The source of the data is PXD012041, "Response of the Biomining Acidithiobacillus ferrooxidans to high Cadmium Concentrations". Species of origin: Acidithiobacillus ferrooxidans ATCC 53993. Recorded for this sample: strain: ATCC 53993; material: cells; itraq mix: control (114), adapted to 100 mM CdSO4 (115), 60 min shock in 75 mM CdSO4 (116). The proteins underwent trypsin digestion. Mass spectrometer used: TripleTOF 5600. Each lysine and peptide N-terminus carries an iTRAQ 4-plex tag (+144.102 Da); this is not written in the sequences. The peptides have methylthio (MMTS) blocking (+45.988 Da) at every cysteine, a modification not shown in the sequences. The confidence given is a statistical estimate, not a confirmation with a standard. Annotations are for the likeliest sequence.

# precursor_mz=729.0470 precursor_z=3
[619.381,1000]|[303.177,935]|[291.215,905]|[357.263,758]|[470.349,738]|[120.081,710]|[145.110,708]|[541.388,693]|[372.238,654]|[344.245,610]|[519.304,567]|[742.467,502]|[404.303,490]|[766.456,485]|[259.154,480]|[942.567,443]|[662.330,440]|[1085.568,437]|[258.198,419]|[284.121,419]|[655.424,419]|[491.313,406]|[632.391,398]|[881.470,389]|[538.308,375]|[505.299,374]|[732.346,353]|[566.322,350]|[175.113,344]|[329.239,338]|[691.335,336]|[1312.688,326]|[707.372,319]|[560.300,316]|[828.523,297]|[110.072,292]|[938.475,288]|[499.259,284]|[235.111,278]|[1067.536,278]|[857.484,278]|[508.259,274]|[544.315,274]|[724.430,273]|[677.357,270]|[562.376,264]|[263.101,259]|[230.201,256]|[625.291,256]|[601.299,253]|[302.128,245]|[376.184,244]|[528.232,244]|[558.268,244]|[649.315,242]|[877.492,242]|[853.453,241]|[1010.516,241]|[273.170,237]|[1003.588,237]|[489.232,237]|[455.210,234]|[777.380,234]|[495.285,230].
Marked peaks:
mz,ion
291.215,y(1)
404.303,y(2)
562.376,y(4)
619.381,y(5)
766.456,y(6)
881.470,y(7)
1010.516,y(8)
1067.536,y(9)
258.198,b(1)
357.263,b(2)
470.349,b(3)
541.388,b(4)
655.424,b(5)
742.467,b(6)
1003.588,b(8)
273.170,y(4)-17^2
230.201,a(1)
120.081,immonium F
145.110,tag ion
Sequence: LVLANSNFDGEDFGGTLK
Assignment confidence: very high
Alternatives: nothing close
Formula: C92[13C]6H153N23[15N]2O31; Bonds covered: 15 of 17; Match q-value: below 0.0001; Measured neutral mass: 2184.119 Da